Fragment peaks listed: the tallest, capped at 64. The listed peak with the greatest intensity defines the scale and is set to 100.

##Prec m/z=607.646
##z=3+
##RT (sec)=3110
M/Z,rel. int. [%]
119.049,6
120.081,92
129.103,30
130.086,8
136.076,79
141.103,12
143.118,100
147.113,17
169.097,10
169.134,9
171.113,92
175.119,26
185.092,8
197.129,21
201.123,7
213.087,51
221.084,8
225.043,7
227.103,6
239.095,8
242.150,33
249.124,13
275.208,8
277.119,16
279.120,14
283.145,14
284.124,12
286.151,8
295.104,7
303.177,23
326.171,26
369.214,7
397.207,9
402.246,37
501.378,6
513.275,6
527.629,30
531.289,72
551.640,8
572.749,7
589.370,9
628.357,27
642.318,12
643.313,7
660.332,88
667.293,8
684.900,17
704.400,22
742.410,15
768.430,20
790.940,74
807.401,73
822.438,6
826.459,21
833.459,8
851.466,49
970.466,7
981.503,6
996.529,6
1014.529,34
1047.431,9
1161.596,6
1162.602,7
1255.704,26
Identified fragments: {"y1": 175.119, "y2": 303.177, "y3": 402.246, "y4": 531.289, "y5": 660.332, "y6": 807.401, "y7": 970.466, "b5": 589.370, "b6": 704.400, "b7": 851.466, "b8": 1014.529, "b9": 1161.596, "y2-NH3": 286.151, "y4-H2O": 513.275, "y5-H2O": 642.318, "b7-H2O": 833.459, "TV internal": 201.123, "FT internal": 249.124, "FE internal": 277.119, "imm(F)": 120.081, "imm(Y)": 136.076, "b9 13C": 1162.602}
Possible sequences: {"KLFTVDFYFEEVQR": 0.99}
Theoretical neutral mass: 1819.9145 Da; Organism: Homo sapiens; Precursor neutral mass: 1819.916 Da; Order not fixed by the main ion series: K1-V5

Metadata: Organism: Homo sapiens. The experiment used HCD for fragmentation.